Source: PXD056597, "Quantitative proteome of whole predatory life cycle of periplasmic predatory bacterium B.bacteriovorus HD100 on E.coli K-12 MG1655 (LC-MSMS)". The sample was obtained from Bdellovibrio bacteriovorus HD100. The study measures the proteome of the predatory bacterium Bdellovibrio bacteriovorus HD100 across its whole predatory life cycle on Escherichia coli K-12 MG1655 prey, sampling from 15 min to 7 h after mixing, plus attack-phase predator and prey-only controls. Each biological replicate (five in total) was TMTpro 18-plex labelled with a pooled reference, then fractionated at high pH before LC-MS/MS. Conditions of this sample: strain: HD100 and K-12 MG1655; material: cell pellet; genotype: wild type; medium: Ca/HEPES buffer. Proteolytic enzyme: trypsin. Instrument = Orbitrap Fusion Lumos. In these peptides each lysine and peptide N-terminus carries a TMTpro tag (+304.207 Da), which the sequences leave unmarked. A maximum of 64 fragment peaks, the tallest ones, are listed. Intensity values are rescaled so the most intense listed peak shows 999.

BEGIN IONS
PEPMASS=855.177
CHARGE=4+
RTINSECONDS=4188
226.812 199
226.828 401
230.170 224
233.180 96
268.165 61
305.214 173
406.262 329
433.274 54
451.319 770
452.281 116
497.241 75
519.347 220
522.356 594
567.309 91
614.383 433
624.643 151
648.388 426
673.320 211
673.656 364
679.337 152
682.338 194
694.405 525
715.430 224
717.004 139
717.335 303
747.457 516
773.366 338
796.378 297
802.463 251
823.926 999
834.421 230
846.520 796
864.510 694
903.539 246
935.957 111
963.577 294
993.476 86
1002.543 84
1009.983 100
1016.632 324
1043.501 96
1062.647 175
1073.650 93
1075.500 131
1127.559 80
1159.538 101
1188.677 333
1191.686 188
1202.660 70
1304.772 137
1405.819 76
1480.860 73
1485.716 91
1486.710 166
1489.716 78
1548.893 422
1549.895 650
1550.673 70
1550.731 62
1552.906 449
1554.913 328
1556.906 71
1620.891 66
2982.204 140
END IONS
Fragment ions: 451.319 -> y1 +K, 614.383 -> y2 +Y, 715.430 -> y3 +T, 802.463 -> y4 +S, 1002.543 -> y6 +EA, 433.274 -> b1 +Q, 679.337 -> b3 +MD, 993.476 -> b5 +QW, 935.957 -> b12 2+, 673.320 -> b13 3+ +M[Oxidation], 717.004 -> b14 3+ +M, 305.214 -> whole tag, 673.656 -> b13 3+ iso1, 717.335 -> b14 3+ iso1
Proposed peptide: QMDQWVELNRHEM[Oxidation]MPAVEASTYK, 50% or QMDQWVELNRHEMM[Oxidation]PAVEASTYK, 50%
Same sequence; the site is what is uncertain.
Another precursor seems to contribute: TIEVVGIGDAK (2+), giving 519.347 -> b2, 522.356 -> y2, 648.388 -> b3, 694.405 -> y4, 747.457 -> b4, 846.520 -> b5, 864.510 -> y6, 963.577 -> y7, 1016.632 -> b7, 1062.647 -> y8, 1073.650 -> b8, 1188.677 -> b9, 1191.686 -> y9, 1304.772 -> y10